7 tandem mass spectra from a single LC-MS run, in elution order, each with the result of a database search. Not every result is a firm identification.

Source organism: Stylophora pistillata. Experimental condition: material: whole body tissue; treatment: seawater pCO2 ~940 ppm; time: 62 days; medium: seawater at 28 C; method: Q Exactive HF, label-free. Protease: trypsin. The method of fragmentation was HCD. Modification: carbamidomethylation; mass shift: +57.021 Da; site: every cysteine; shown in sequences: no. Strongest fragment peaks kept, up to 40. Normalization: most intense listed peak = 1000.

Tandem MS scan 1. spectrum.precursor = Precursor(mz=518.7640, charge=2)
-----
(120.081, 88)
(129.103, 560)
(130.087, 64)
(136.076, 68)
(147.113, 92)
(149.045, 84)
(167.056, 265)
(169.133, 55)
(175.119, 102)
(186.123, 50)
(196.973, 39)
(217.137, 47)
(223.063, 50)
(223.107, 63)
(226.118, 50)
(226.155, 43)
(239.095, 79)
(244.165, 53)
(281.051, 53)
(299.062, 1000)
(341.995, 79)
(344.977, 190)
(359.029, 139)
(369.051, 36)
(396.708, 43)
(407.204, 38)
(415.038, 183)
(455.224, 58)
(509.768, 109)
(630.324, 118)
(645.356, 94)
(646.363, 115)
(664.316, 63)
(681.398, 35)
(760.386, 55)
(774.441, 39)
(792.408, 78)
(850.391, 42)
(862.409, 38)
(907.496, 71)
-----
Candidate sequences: not identified
Neutral mass: 1035.513 Da

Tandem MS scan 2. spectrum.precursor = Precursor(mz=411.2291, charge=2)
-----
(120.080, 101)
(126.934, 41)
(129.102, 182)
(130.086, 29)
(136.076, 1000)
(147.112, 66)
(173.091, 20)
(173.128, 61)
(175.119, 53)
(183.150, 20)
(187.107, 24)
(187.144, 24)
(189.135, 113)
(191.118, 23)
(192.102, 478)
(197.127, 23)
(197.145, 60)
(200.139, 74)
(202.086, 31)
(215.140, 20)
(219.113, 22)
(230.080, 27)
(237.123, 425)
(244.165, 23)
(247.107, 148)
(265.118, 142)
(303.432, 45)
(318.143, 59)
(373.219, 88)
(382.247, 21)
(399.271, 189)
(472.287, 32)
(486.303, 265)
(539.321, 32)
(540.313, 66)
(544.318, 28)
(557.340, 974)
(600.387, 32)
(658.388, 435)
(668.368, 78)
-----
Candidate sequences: no confident match
Neutral mass: 820.444 Da

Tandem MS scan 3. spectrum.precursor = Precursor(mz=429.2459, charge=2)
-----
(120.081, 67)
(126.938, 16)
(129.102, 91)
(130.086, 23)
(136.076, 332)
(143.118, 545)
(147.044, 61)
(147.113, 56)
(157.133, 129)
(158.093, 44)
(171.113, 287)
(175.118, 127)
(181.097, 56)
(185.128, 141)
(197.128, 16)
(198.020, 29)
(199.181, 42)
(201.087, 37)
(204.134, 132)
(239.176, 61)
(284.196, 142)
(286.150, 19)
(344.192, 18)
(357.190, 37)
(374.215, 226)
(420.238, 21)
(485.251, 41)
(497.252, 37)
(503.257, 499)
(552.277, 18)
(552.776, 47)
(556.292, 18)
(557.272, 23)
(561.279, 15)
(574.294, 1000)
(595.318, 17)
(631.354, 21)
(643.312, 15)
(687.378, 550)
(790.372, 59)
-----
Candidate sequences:
1. GLLAEAQR 0.85
PTMs: none
Precursor mass error: +0.7 ppm
Cleavages seen: 5 of 7
Neutral mass: 856.477 Da
Interpreted peaks: 574.294 (y5), 687.378 (y6), 143.118 (a2), 503.257 (y4), 171.113 (b2), 374.215 (y3), 284.196 (b3), 185.128 (internal LA), 157.133 (internal LA-CO), 175.118 (y1), 158.093 (y1-NH3), 485.251 (y4-H2O), 201.087 (internal AE), 357.190 (y3-NH3), 557.272 (y5-NH3), 420.238 (precursor-H2O++), 286.150 (y2-NH3), 344.192 (y6++)

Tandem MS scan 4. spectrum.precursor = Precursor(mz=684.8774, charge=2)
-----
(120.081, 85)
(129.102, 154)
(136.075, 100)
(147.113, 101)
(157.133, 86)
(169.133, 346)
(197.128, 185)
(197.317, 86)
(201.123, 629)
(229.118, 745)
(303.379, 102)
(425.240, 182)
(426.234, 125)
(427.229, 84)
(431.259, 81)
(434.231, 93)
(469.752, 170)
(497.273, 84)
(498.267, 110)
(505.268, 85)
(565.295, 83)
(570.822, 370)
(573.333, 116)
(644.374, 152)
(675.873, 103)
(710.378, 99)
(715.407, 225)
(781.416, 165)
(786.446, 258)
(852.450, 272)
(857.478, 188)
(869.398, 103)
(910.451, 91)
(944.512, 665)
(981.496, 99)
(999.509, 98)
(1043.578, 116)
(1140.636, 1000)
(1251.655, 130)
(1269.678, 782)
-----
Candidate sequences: unknown
Neutral mass: 1367.740 Da

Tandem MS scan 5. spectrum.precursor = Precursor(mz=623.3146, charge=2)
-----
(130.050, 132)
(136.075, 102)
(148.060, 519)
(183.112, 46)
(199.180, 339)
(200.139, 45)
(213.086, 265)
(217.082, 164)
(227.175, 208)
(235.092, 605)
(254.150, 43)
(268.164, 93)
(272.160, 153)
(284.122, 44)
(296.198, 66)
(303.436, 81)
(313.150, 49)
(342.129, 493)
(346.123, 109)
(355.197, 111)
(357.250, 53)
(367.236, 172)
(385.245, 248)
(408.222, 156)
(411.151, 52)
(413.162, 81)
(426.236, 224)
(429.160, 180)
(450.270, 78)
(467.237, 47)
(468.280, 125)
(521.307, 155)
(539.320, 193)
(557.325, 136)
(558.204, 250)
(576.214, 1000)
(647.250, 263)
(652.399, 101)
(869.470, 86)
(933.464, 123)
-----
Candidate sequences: none found
Neutral mass: 1244.615 Da

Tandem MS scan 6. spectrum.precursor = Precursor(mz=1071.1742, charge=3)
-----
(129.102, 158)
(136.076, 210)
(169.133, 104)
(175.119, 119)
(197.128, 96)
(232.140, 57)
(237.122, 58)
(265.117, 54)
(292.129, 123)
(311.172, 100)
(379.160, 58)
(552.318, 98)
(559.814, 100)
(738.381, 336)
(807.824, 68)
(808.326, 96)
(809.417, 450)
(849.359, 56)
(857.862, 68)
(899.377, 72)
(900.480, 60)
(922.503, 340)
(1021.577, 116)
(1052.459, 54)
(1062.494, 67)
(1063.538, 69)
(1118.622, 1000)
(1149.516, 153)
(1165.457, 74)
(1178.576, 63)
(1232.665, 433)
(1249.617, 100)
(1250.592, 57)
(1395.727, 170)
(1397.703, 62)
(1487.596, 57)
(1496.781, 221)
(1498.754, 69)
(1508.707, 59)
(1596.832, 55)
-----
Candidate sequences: not identified
Neutral mass: 3210.501 Da

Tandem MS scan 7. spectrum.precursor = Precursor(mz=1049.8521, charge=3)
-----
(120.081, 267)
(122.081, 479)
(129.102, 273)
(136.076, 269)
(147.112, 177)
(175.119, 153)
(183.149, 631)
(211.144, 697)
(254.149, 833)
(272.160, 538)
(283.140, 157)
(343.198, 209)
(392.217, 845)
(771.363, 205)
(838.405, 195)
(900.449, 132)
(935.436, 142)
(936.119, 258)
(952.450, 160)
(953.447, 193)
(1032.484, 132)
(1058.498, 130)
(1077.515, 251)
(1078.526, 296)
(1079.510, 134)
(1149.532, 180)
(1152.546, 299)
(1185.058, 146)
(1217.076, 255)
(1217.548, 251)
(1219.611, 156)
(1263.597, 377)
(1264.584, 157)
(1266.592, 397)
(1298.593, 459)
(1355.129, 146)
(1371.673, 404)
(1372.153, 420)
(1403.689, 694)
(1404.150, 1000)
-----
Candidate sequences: no reliable match
Neutral mass: 3146.534 Da